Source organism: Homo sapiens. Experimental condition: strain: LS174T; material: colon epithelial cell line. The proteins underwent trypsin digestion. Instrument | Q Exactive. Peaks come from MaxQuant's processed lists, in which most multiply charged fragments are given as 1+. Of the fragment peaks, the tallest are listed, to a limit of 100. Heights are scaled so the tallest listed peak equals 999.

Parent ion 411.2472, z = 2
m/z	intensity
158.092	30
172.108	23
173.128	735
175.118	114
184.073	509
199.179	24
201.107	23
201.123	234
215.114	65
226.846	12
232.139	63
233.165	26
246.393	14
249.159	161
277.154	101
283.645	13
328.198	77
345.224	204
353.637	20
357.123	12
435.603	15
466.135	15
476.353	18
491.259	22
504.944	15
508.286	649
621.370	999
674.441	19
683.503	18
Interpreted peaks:
| m/z | ion |
|---|---|
| 158.09 | y1-NH3 |
| 173.13 | a2 |
| 175.12 | y1 |
| 201.12 | b2 |
| 215.11 | y2-NH3 |
| 232.14 | y2 |
| 249.16 | int(LY-CO) |
| 277.15 | int(LY) |
| 328.20 | y3-NH3 |
| 345.22 | y3 |
| 491.26 | y4-NH3 |
| 508.29 | y4 |
| 621.37 | y5 |
Leading candidate: SLLYLGR 99%
Modifications: none; Elemental formula: C38H64N10O10; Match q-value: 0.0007; Protein: Serine/threonine-protein kinase/endoribonuclease IRE1 (ERN1, O75460); Position in protein: 152-158; Taxon: Homo sapiens; Stretches of unproven order: S1-L2